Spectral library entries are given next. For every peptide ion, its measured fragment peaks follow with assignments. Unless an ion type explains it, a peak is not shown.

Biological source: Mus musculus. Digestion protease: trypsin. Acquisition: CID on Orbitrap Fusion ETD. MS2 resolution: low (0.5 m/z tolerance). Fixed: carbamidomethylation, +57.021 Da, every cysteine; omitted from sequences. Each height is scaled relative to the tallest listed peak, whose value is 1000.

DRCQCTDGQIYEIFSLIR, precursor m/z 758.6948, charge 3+
488.36 (510) y4
561.42 (337) b9(2+)
617.91 (1000) b10(2+)
635.46 (625) y5
820.26 (581) b13(2+)
877.60 (415) y7
894.01 (921) b14(2+)
936.28 (273) b7
937.63 (451) b15(2+)
994.03 (550) b16(2+)
1040.62 (849) y8
1050.67 (611) b17(2+)
Posterior probability: 0.99